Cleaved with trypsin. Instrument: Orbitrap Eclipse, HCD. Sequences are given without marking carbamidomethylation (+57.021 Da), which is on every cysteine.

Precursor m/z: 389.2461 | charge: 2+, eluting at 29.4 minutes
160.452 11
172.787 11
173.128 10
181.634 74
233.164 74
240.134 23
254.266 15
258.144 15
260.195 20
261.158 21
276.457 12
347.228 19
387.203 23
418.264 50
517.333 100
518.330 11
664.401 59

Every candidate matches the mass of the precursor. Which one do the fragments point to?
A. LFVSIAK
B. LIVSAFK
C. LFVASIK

Answer C: LFVASIK. Matched b and y ions stand at 4 for A, 1 for B and 6 for C.

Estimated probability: 99%
Fragment matches: {"517.333": "y_5", "233.164": "a_2", "664.401": "y_6", "418.264": "y_4", "240.134": "internal VAS-H2O", "261.158": "b_2", "260.195": "y_2", "347.228": "y_3", "258.144": "internal VAS"}